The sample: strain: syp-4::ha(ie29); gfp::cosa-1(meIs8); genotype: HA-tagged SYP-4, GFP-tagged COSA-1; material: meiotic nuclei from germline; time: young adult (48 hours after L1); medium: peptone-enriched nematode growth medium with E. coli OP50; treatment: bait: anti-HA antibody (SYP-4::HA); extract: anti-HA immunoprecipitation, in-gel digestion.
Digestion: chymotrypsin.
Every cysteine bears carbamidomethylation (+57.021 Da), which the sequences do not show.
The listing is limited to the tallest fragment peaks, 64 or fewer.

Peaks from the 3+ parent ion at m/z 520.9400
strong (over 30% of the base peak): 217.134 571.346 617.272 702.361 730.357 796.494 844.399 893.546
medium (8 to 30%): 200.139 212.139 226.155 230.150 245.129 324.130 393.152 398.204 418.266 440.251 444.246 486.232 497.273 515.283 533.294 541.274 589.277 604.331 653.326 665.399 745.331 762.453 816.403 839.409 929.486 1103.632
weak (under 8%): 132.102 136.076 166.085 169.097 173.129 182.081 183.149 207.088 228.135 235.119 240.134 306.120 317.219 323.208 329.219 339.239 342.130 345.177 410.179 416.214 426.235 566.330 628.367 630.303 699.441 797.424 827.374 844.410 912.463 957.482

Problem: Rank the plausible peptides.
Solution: VDRDMINIADTKVA (confidence 99%)

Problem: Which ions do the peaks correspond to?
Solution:
m/z 317.219: y3
m/z 329.219: internal TKV
m/z 345.177: internal DTK
m/z 416.214: internal ADTK
m/z 418.266: y4
m/z 444.246: internal DTKV
m/z 486.232: b4
m/z 515.283: y5-H2O
m/z 533.294: y5
m/z 589.277: a5
m/z 604.331: y6
m/z 617.272: b5
m/z 702.361: a6
m/z 730.357: b6
m/z 816.403: a7
m/z 827.374: b7-NH3
m/z 844.399: b7
m/z 929.486: a8
m/z 957.482: b8

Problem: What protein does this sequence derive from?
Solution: Eukaryotic translation initiation factor 3 subunit L (eif-3.L, Q95QW0), residues 495 to 508.

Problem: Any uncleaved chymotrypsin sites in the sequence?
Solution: None were missed.

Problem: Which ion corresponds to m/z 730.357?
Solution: m/z 730.357 is identified as b6, representing the first 6 residues (VDRDMI), charge 1+.

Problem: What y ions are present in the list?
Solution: y3, y4, y5 and y6.